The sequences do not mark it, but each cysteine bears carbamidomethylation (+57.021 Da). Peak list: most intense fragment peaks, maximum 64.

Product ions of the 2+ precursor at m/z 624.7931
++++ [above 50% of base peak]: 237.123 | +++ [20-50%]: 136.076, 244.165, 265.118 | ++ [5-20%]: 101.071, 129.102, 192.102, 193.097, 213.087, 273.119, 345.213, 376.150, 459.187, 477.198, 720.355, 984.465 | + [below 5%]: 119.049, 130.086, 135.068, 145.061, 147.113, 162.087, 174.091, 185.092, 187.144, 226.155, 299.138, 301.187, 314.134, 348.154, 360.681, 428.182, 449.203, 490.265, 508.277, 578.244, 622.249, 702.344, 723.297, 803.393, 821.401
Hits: {"TYYTPDYTPK": "confident"}
PTMs: none
Formula: C59H81N11O19
Theoretical neutral mass: 1247.5710 Da
Mass error: +0.5 ppm
Backbone bonds with an ion: 7 of 9
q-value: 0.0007
Species: Synechococcus elongatus
Observed mass: 1247.572 Da
Specificity: one end was not made by the enzyme
Order not shown by the fragments: T1-Y2, P5-D6
Fragment assignments:
y1: 147.113
y2: 244.165
y3: 345.213
y4: 508.277
y6: 720.355
y6^2: 360.681
y7: 821.401
y8: 984.465
b2: 265.118
b3: 428.182
y1-H2O: 129.102
y1-NH3: 130.086
y2-H2O: 226.155
y4-H2O: 490.265
y6-H2O: 702.344
y7-H2O: 803.393
b6-H2O: 723.297
a2: 237.123
PD-CO internal: 185.092
PD internal: 213.087
TPD internal: 314.134
PDY internal: 376.150
YTPD internal: 477.198
immonium Y: 136.076

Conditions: The analysed material came from Synechococcus elongatus PCC 7942 = FACHB-805. The study examines how thylakoid membranes and photosynthetic complexes are formed in the cyanobacterium Synechococcus elongatus PCC 7942. Thylakoid biogenesis was modulated by light: cultures were grown 14 days under growth light or high light, then the high-light culture was moved to low light for 5 days. Thylakoid membrane proteomes were compared across these stages by label-free quantification. Experimental condition: strain: PCC 7942; material: isolated thylakoid membranes; genotype: wild type; medium: BG11; treatment: growth light (40 µmol photons m-2 s-1); time: 14 days. Enzyme: trypsin. Mass spectrometer: Q Exactive.